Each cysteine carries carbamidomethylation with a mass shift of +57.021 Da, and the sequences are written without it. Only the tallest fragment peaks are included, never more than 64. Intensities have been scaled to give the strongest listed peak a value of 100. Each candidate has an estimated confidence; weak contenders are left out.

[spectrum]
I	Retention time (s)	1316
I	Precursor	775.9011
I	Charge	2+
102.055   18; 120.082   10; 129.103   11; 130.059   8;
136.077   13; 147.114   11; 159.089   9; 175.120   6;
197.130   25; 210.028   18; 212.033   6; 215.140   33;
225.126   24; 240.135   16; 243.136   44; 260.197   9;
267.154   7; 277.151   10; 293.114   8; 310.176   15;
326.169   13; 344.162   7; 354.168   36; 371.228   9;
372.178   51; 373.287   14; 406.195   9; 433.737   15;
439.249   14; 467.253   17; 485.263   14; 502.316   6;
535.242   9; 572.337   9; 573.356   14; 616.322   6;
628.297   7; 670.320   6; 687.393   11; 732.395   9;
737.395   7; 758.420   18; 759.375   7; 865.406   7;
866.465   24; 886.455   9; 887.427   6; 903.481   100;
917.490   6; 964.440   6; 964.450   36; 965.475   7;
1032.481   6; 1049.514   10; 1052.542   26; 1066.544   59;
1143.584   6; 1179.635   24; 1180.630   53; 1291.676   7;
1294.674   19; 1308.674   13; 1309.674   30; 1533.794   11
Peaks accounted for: 147.114 = y1 +K; 260.197 = y2 +L; 373.287 = y3 +L; 502.316 = y4 +E; 573.356 = y5 +A; 687.393 = y6 +N; 903.481 = y8 +ES; 1066.544 = y9 +Y; 1179.635 = y10 +L; 1308.674 = y11 +E; 243.136 = b2 +EI; 372.178 = b3 +E; 485.263 = b4 +L; 129.103 = y1-H2O; 886.455 = y8-NH3; 1049.514 = y9-NH3; 225.126 = b2-H2O; 354.168 = b3-H2O; 467.253 = b4-H2O; 102.055 = a1; 215.140 = a2; 293.114 = internal-YE; 535.242 = internal-ELYE; 136.077 = Imm-Y
Candidate: EIELYESNAELLK 50%; else ELELYESNAELLK 50%
The sequence fits with Ile and with Leu.
Further peaks fit a co-eluting peptide: EKLEWETNIVYK, 2+, precursor 776.40. Ions: 310.176 = y2; 371.228 = b3; 866.465 = y7; 1052.542 = y8; 1294.674 = y10

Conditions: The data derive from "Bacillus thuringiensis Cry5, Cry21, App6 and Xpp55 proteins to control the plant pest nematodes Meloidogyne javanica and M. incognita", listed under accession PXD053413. The origin of the sample is Bacillus thuringiensis. Enzymatic digestion was performed using trypsin. Measured on TripleTOF 6600.